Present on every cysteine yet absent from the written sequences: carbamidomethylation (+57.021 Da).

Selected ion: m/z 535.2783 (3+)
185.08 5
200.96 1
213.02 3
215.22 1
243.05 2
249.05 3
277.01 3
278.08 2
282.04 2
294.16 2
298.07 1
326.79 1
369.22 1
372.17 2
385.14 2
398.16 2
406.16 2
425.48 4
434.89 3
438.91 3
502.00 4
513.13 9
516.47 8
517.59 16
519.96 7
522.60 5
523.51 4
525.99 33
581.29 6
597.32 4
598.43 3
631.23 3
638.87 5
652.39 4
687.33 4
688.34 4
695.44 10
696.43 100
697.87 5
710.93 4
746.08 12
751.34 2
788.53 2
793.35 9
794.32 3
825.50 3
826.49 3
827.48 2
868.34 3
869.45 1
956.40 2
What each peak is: 185.08: a2 | 213.02: b2 | 581.29: y9^2 | 638.87: y10^2 | 688.34: b6 | 696.43: y11^2 | 746.08: y12^2
Candidate: IVDDLK(+4)DEAEQYR(+6) (prob. 99%)
PTMs: a SILAC label on K6 and a heavy SILAC label on R13 | Chemical formula: C62[13C]6H104[2H]4N18O26 | Source protein: Splicing factor 3B subunit 1 (SF3B1, O75533) | Species: Homo sapiens | Measured neutral mass: 1602.813 Da | Order not fixed by the main ion series: L5-K6, D7-R13

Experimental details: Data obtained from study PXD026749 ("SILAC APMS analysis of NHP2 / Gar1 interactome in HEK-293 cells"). The sample comes from Homo sapiens. Experimental condition: strain: HEK293 Flp-In T-REx; material: GFP-Trap immunoprecipitate from whole-cell extract; treatment: doxycycline induction of GFP-tagged bait; time: 3 h induction; extract: SDS-PAGE gel slices, in-gel trypsin digest; mixed silac conditions: parental control cells (light), GFP-NHP2 (medium), GFP-GAR1 (heavy). Digestion protease: trypsin. Instrument | LTQ Orbitrap Elite. Fragment masses are of low resolution, good to about 0.5 m/z.